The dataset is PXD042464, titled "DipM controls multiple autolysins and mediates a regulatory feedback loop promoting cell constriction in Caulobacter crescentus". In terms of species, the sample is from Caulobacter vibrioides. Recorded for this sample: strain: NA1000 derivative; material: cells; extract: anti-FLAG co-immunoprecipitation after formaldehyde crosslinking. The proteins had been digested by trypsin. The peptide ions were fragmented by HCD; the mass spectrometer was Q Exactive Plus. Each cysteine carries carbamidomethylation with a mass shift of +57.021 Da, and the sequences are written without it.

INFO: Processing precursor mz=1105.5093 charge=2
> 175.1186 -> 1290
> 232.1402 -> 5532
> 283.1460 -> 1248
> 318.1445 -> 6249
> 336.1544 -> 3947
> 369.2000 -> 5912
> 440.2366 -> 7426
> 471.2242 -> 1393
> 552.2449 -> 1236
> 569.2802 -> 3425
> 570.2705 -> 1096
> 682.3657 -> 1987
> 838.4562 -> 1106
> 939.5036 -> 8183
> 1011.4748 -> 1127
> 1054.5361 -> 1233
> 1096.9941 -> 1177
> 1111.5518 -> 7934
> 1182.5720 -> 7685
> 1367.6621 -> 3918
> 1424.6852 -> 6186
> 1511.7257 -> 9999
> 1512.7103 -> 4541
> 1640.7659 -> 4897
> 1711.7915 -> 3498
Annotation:
  175.1186 y1
  232.1402 y2
  369.2000 y3
  440.2366 y4
  569.2802 y5
  682.3657 y6
  838.4562 y8
  939.5036 y9
  1054.5361 y10
  1111.5518 y11
  1182.5720 y12
  1367.6621 y14
  1424.6852 y15
  1511.7257 y16
  1640.7659 y17
  1711.7915 y18
  1011.4748 y20++
  336.1544 b3
  318.1445 b3-H2O
  552.2449 b5-H2O
  1096.9941 p-NH3++
Proposed sequence: TSFYAESGGQAGDTGVIEAHGR (0.99)
Mods: none; Molecular formula: C93H140N28O35; Precursor mass error: +0.2 ppm; Share of listed intensity explained: 92%; From protein: Alanine--tRNA ligase (alaS, Q9A5C1); Position in protein: 495-516; Protein's organism: Caulobacter vibrioides; Precursor neutral mass: 2209.004 Da